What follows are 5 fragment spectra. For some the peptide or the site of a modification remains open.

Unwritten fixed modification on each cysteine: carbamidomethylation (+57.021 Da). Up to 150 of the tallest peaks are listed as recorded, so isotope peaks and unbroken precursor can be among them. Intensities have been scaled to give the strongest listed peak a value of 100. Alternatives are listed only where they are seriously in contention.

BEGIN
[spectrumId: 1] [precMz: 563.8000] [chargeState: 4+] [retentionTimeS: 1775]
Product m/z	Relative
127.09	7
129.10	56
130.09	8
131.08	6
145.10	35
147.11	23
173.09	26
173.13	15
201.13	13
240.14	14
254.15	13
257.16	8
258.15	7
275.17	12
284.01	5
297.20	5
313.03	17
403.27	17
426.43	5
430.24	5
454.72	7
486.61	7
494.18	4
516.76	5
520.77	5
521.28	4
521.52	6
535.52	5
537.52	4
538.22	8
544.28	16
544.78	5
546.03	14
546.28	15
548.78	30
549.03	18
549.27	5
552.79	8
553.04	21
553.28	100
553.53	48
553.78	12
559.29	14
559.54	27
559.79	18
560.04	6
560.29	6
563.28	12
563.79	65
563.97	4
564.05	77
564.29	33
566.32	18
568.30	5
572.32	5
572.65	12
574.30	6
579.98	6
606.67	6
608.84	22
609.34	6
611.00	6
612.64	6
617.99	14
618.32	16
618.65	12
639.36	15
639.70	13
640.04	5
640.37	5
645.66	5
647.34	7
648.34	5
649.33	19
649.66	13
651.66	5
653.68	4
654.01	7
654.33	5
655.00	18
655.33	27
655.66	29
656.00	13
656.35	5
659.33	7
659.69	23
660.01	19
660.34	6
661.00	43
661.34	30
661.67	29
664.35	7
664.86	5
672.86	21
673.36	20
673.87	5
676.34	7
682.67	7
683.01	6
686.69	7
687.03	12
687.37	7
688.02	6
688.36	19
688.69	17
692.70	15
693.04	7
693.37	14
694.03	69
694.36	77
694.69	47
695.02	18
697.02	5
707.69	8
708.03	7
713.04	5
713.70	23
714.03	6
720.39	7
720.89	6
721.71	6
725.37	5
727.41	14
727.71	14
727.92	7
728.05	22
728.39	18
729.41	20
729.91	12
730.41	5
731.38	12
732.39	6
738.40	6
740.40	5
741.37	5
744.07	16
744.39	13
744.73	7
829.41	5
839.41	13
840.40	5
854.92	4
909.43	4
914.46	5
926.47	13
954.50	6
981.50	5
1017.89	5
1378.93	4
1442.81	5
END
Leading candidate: [+43.0058]-Q[+0.9840]VEHQLEEEKKANNKKQK
Estimated probability: 35%
Alternative assignments: [+43.0058]-QVEHQLEEEKKANN[+0.9840]KKQK (10%); [+43.0058]-QVEHQLEEEKKAN[+0.9840]NKKQK (10%); [+43.0058]-QVEHQ[+0.9840]LEEEKKANNKKQK (5%)
Fragment ions, assuming the first: 129.10 (y1-18) | 130.09 (y1-17) | 147.11 (y1) | 257.16 (y2-18) | 258.15 (y2-17) | 275.17 (y2) | 403.27 (y3) | 559.29 (p-18(4+)) | 572.32 (y14(3+)) | 660.01 (b16(3+)) | 660.34 (b16(3+) M+1)

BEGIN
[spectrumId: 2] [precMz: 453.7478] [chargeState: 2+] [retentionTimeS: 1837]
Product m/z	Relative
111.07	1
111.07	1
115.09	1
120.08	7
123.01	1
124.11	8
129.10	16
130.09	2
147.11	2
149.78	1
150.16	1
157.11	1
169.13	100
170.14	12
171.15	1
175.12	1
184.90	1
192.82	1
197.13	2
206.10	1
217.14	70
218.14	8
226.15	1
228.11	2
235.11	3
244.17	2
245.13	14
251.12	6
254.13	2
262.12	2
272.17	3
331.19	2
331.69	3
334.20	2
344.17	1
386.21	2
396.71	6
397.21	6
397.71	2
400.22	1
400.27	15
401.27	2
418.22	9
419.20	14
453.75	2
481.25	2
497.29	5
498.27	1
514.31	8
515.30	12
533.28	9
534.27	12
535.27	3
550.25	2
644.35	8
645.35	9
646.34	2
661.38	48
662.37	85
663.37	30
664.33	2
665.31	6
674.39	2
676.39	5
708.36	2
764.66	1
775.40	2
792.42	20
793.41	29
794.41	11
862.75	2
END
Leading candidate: IMFN[+0.9840]RPK
Estimated probability: 99%
Alternative assignments: -
Theoretical neutral mass: 905.4793 Da
Species: Homo sapiens
Fragment ions: 120.08 (Imm-F) | 129.10 (y1-18) | 130.09 (y1-17) | 147.11 (y1) | 217.14 (a2) | 218.14 (a2 M+1) | 226.15 (y2-18) | 244.17 (y2) | 245.13 (b2) | 331.69 (y5(2+)) | 397.21 (y6(2+)) | 397.71 (y6(2+) M+1) | 400.27 (y3) | 401.27 (y3 M+1) | 419.20 (int FN[+0.9840]R) | 453.75 (p(2+)) | 497.29 (y4-18) | 498.27 (y4-17) | 515.30 (y4) | 550.25 (int MFN[+0.9840]R) | 662.37 (y5) | 663.37 (y5 M+1) | 793.41 (y6) | 794.41 (y6 M+1)

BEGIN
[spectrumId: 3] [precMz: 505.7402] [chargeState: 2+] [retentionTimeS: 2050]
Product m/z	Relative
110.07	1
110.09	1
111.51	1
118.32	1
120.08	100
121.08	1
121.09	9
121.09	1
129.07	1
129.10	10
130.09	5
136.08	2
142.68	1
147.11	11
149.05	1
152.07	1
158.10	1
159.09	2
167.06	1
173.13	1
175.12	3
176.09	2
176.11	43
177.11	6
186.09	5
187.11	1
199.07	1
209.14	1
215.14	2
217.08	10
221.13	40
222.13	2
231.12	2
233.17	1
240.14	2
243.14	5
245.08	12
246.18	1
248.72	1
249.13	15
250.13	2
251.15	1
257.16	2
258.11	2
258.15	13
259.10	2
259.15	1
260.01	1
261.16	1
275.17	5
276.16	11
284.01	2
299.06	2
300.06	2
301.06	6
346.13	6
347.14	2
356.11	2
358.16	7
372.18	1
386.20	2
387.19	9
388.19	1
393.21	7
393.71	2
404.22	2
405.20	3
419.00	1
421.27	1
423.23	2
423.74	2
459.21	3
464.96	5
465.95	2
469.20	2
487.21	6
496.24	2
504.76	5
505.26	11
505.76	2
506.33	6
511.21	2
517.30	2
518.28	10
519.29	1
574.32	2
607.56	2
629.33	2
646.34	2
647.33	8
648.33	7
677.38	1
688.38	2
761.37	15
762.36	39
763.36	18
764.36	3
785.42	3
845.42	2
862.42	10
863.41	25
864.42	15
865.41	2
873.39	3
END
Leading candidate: FTDELEQ[+0.9840]K
Estimated probability: 98%
Alternative assignments: -
Theoretical neutral mass: 1009.4604 Da
Species: Homo sapiens
Fragment ions: 120.08 (Imm-F) | 121.09 (Imm-F M+1) | 129.10 (y1-18) | 130.09 (y1-17) | 147.11 (y1) | 199.07 (int TD-18) | 215.14 (int EL-28) | 217.08 (int TD) | 221.13 (a2) | 222.13 (a2 M+1) | 231.12 (b2-18) | 243.14 (int EL) | 245.08 (int DE) | 249.13 (b2) | 250.13 (b2 M+1) | 258.15 (y2-18) | 259.10 (int EQ[+0.9840]) | 259.15 (y2-18 M+1) | 276.16 (y2) | 346.13 (int TDE) | 358.16 (int DEL) | 372.18 (int ELE) | 387.19 (y3-18) | 388.19 (y3-18 M+1) | 405.20 (y3) | 459.21 (int TDEL) | 487.21 (int DELE) | 518.28 (y4) | 519.29 (y4 M+1) | 647.33 (y5) | 648.33 (y5 M+1) | 762.36 (y6) | 763.36 (y6 M+1) | 764.36 (y6 M+2) | 863.41 (y7) | 864.42 (y7 M+1) | 865.41 (y7 M+2)

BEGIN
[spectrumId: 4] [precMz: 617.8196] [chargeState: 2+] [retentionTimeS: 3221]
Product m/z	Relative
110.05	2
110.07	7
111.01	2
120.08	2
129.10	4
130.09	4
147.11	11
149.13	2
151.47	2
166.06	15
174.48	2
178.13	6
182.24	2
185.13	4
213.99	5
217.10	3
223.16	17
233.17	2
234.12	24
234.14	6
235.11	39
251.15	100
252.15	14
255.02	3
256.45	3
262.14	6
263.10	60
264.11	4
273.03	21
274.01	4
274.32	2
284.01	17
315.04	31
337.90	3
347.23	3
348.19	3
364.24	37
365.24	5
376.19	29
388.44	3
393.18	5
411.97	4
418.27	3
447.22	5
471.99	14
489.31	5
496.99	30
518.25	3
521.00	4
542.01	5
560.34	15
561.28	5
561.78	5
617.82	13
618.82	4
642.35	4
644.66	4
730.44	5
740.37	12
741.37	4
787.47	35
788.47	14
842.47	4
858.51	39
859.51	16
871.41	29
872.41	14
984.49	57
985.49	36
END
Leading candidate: LHLMFSLMDK
Estimated probability: 99%
Alternative assignments: -
Theoretical neutral mass: 1233.6250 Da
Species: Homo sapiens
Fragment ions: 110.07 (Imm-H) | 120.08 (Imm-F) | 129.10 (y1-18) | 130.09 (y1-17) | 147.11 (y1) | 223.16 (a2) | 251.15 (b2) | 252.15 (b2 M+1) | 262.14 (y2) | 348.19 (int FSL) | 364.24 (b3) | 365.24 (b3 M+1) | 393.18 (y3) | 561.28 (y9(2+)) | 561.78 (y9(2+) M+1) | 617.82 (p(2+)) | 642.35 (b5) | 740.37 (y6) | 741.37 (y6 M+1) | 842.47 (b7) | 871.41 (y7) | 872.41 (y7 M+1) | 984.49 (y8) | 985.49 (y8 M+1)

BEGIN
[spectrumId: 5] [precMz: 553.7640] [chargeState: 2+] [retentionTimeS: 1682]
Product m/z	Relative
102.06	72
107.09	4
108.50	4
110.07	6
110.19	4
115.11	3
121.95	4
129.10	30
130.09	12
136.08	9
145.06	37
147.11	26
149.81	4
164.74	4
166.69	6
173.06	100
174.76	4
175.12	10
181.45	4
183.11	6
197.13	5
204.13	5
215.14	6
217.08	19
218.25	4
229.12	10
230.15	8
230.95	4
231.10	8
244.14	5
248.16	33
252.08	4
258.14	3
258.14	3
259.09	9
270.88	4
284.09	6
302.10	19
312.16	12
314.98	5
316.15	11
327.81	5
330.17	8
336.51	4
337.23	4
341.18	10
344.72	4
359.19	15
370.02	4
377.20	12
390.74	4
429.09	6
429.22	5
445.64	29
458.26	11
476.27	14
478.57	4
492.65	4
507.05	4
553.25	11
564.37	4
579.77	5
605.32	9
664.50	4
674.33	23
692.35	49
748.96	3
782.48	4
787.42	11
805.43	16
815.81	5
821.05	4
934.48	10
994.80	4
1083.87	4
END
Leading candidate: [+43.0058]-EELSEVETK
Estimated probability: 99%
Alternative assignments: -
Theoretical neutral mass: 1105.5139 Da
Species: Homo sapiens
Fragment ions: 102.06 (Imm-E) | 129.10 (y1-18) | 130.09 (y1-17) | 145.06 (a1) | 147.11 (y1) | 173.06 (b1) | 217.08 (int SE) | 229.12 (int EV) | 230.15 (y2-18) | 231.10 (int ET) | 248.16 (y2) | 284.09 (b2-18) | 302.10 (b2) | 312.16 (int ELS-18) | 316.15 (int SEV) | 330.17 (int ELS) | 359.19 (y3-18) | 377.20 (y3) | 458.26 (y4-18) | 476.27 (y4) | 605.32 (y5) | 674.33 (y6-18) | 692.35 (y6) | 787.42 (y7-18) | 805.43 (y7) | 934.48 (y8)

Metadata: This sample is of Homo sapiens origin. Protease: trypsin. Frag. method: HCD.